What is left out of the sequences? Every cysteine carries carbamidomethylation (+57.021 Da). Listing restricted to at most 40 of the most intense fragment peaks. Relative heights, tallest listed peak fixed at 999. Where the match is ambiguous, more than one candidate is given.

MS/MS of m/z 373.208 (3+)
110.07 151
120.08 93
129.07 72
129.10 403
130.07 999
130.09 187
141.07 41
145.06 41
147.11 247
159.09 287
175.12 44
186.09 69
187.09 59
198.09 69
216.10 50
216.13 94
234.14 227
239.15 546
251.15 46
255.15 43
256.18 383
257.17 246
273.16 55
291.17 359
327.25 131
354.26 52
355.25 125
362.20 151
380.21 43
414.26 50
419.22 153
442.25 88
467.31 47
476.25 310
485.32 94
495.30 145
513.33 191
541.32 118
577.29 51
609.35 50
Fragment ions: 147.11 (y1) | 234.14 (y2) | 291.17 (y3) | 362.20 (y4) | 419.22 (y5) | 476.25 (y6) | 577.29 (y7) | 256.18 (b2) | 355.25 (b3) | 541.32 (b4) | 129.10 (y1-H2O) | 130.09 (y1-NH3) | 216.13 (y2-H2O) | 273.16 (y3-H2O) | 239.15 (b2-NH3) | 120.08 (b2-NH3(2+)) | 327.25 (a3) | 513.33 (a4) | 129.07 (internal-GA) | 145.06 (internal-GS) | 186.09 (internal-GGA) | 216.10 (internal-TGG) | 442.25 (internal-RVW) | 159.09 (immonium W)
Proposed peptide: VRVWTGGAGSK
Confidence in the match: 99%
Elemental formula: C49H80N16O14; Monoisotopic mass: 1116.6040 Da; Share of listed intensity explained: 67%; Backbone bonds with an ion: 9 of 10; Neutral mass: 1116.602 Da

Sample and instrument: Experimental condition: run type: standard. Fragmented by HCD. Material: synthetic peptides.